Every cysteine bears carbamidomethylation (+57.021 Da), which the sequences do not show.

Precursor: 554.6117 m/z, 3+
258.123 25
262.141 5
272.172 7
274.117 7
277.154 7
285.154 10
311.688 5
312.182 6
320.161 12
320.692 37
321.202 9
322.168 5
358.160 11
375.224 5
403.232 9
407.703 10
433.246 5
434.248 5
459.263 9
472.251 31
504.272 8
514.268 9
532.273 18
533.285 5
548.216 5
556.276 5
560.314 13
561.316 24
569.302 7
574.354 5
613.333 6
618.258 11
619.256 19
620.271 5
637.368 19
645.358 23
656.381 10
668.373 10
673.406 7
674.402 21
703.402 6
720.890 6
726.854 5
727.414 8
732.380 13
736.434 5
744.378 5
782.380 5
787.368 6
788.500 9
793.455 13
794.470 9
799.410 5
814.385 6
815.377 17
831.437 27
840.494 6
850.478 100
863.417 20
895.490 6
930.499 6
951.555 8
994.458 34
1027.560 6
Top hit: AGTKNPVMMLDEIDK - 99%
PTMs: none
Chemical formula: C70H120N18O24S2
Theoretical neutral mass: 1660.8164 Da
Mass error: -1.9 ppm
Cleavages seen: 8 of 14
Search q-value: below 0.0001
Observed mass: 1660.813 Da
Labelled peaks:
y2 262.141
y3 375.224
y4 504.272
y6 732.380
y7 863.417
y8 994.458
b5 472.251
b6 569.302
b6^2 285.154
b7 668.373
b8 799.410
b8-NH3 782.380

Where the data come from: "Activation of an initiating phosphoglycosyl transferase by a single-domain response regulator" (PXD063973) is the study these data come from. The sample derives from Myxococcus xanthus DK 1622. Sample conditions: strain: DK1622 background; material: cells. Digested with trypsin. Acquisition: HCD on Orbitrap Exploris 480.